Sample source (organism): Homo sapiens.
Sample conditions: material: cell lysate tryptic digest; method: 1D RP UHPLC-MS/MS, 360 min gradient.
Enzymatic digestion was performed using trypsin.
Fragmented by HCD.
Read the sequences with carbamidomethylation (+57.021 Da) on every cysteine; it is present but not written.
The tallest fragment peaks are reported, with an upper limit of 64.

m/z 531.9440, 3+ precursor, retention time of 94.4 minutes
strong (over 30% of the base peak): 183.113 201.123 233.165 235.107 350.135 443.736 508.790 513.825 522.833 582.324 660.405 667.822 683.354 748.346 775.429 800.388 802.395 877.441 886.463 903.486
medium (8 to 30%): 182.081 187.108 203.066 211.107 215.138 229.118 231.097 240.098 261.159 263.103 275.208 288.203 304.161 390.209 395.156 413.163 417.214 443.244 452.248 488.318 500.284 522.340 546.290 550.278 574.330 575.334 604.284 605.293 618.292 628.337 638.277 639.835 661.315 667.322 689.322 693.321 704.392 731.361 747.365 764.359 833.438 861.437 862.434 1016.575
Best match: EVSDFIQDSGQIKK (very strong, 99%)
Calculated mass: 1592.8046 Da; Precursor mass error: +3.5 ppm; Intensity explained: 40%; Residues whose order the peaks leave open: E1-V2, S9-I12
Interpreted peaks:
201.123	a2
211.107	b2-H2O
229.118	b2
275.208	y2
350.135	internal SDF
413.163	b4-H2O
443.244	y8-H2O 2+
443.736	y8-NH3 2+
452.248	y8 2+
508.790	y9 2+
582.324	y10 2+
639.835	y11 2+
660.405	y6
683.354	y12 2+
775.429	y7
886.463	y8-NH3
903.486	y8
1016.575	y9